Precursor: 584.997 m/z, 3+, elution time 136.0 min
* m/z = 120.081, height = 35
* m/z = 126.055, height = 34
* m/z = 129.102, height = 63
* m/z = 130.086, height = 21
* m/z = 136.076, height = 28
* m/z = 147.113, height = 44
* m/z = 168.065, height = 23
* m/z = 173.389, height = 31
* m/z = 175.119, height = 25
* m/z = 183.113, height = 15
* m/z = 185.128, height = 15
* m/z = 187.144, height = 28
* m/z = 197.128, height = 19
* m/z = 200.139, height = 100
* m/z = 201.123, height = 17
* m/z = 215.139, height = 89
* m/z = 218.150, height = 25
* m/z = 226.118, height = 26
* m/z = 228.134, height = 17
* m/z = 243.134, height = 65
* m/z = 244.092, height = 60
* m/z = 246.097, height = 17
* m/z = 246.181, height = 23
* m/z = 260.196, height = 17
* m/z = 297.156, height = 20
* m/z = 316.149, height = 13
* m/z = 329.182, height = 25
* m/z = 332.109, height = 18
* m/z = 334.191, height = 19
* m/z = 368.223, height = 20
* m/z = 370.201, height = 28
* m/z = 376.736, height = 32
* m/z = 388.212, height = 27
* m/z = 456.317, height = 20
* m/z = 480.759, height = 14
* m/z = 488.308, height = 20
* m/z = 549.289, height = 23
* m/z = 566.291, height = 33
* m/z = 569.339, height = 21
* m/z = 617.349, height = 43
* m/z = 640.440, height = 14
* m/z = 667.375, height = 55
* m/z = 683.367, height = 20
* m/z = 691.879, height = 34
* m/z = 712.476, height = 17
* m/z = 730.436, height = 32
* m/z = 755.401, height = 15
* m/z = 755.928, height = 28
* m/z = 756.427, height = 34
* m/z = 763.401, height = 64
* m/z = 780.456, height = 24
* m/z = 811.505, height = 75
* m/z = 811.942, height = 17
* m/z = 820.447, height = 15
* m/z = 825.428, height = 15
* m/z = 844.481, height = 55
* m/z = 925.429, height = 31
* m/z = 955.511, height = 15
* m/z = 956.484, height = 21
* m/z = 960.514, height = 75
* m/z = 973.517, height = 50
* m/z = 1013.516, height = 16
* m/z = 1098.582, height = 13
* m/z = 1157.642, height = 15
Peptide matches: {"IEKPQALENLEEIVK": "99%"}
PTMs: none | Formula: C78H133N19O26 | Calculated monoisotopic mass: 1751.9669 Da | Matched intensity: 42% | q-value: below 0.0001 | Precursor neutral mass: 1751.969 Da | Stretches of unproven order: P4-Q5, E12-I13
Matched peaks: {"a2": 215.139, "b2": 243.134, "y1-H2O": 129.102, "y7": 844.481, "b6": 667.375, "y8": 973.517, "y1": 147.113, "y5": 617.349, "y12^2+": 691.879, "y13^2+ 13C": 756.427, "y6": 730.436, "y13^2+": 755.928, "b7": 780.456, "y2": 246.181, "y8-NH3": 956.484, "y1-NH3": 130.086, "y4": 488.308, "y12-NH3^2+": 683.367, "internal PQA": 297.156, "b6^2+": 334.191, "y14-NH3^2+": 811.942, "y14^2+": 820.447, "y10": 1157.642, "y8-H2O": 955.511}

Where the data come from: The sample: organism: human gut microbiota; material: fecal microbes (stool). Cleaved with trypsin. The instrument was Orbitrap Fusion, and the fragmentation method was HCD.